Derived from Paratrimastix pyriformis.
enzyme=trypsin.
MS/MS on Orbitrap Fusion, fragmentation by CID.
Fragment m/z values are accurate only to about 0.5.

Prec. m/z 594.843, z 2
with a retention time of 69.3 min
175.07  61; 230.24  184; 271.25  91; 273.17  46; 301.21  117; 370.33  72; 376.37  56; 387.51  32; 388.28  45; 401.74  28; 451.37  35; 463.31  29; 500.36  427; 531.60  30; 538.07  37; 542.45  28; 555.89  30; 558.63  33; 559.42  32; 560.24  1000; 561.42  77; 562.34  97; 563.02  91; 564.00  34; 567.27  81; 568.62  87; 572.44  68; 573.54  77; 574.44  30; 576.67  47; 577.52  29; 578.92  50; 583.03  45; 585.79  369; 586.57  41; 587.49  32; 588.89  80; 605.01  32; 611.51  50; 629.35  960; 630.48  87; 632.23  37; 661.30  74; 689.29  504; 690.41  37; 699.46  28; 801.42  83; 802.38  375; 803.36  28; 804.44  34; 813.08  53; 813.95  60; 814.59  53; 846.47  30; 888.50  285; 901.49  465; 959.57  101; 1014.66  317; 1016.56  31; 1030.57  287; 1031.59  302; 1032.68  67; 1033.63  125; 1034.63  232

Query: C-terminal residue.
That is arginine (R).

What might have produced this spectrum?
[TMT6plex]-ASGDEIVIR
Match confidence: confident
Also possible: nothing close

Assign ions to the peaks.
| m/z | ion |
|---|---|
| 175.07 | y1 |
| 271.25 | y2-NH3 |
| 273.17 | a1 |
| 301.21 | b1 |
| 388.28 | b2 |
| 500.36 | y4 |
| 560.24 | b4 |
| 561.42 | b4 isotope |
| 585.79 | precursor-H2O++ |
| 629.35 | y5 |
| 630.48 | y5 isotope |
| 661.30 | a5 |
| 689.29 | b5 |
| 690.41 | b5 isotope |
| 801.42 | y7 |
| 802.38 | b6 |
| 803.36 | b6 isotope |
| 888.50 | y8 |
| 901.49 | b7 |
| 1014.66 | b8 |